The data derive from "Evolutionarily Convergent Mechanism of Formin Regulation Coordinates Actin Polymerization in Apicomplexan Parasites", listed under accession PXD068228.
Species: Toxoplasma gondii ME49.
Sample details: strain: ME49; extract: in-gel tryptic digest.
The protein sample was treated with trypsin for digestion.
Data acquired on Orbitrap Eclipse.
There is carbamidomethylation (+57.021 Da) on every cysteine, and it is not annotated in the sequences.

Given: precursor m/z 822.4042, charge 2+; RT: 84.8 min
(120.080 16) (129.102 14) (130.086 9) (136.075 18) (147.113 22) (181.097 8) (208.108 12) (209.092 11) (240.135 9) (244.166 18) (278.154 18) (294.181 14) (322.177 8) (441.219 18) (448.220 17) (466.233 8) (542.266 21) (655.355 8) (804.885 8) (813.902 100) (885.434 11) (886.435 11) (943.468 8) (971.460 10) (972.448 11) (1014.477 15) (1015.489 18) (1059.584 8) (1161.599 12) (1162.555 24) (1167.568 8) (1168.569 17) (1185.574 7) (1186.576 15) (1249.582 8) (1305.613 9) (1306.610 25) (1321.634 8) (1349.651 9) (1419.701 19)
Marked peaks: 147.113 y1 | 278.154 y2 | 441.219 y3 | 542.266 y4 | 655.355 y5 | 885.434 y7 | 1014.477 y8 | 1305.613 y11 | 129.102 y1-H2O | 130.086 y1-NH3 | 208.108 b2-H2O | 209.092 b2-NH3 | 322.177 b3-NH3 | 466.233 b5-NH3 | 971.460 b9-H2O | 972.448 b9-NH3 | 1185.574 b11-H2O | 1186.576 b11-NH3 | 1349.651 b12-NH3 | 813.902 prec-NH3++ | 120.080 imm(F) | 136.075 imm(Y) | 886.435 y7 13C | 1015.489 y8 13C
First choice: QPLGSFEETLTYMK [confident, 99%]
PTMs: none; Formula: C74H114N16O24S; Calculated monoisotopic mass: 1642.7913 Da; Error: +1.6 ppm; Explained intensity: 65%; Bonds covered: 8 of 13; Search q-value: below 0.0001; From protein: Transmembrane protein (TGME49_289880, S8GHQ1); Position in protein: 301-314; Organism: Toxoplasma gondii; Measured neutral mass: 1642.794 Da; Order not fixed by the main ion series: Q1-L3, G4-F6, E8-T9